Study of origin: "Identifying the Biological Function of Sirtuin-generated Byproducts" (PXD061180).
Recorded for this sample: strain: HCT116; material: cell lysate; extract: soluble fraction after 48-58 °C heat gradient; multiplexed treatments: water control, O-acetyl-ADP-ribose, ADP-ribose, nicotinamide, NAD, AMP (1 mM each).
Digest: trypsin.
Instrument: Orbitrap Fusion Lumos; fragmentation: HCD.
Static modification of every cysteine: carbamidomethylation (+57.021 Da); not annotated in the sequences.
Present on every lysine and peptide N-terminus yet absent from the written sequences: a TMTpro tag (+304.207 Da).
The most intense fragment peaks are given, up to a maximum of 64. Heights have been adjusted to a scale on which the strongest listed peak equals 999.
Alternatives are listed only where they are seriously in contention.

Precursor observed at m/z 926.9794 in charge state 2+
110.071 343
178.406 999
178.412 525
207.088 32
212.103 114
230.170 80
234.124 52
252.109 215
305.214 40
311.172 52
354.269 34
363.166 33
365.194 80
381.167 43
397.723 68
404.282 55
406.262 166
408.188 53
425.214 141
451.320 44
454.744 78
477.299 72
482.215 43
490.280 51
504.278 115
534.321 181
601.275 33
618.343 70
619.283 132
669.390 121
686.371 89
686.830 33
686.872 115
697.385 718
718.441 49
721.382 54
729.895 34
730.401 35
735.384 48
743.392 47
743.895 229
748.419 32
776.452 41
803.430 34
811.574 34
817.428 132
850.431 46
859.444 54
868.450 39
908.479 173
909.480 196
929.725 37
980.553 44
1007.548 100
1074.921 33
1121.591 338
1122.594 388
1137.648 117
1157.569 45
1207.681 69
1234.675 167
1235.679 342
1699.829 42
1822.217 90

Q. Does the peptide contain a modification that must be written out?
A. No.

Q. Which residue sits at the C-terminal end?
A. Threonine, symbol T.

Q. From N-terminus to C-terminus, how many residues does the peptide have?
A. A total of 14 residues.

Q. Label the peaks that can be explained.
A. H immonium = 110.071, whole tag = 305.214, internal-PNV = 311.172, internal-NFT = 363.166, internal-NIH = 365.194, b1 = 406.262, internal-PNVN = 425.214, b2 = 477.299, b3 = 534.321, y5-H2O = 601.275, y5 = 619.283, a4 = 669.390, b10²⁺ = 686.371, b10²⁺ M+1 = 686.872, b4 = 697.385, b11²⁺ = 743.392, b6 = 908.479, b6 M+1 = 909.480, b7 = 1007.548, b8 = 1121.591, b8 M+1 = 1122.594, b9 = 1234.675

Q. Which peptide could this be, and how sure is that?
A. TAGYPNVNIHNFTT - 0.99

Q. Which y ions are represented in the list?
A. y5.

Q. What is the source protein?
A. Spectrin beta chain, non-erythrocytic 1 (SPTBN1, Q01082), residues 187 to 200.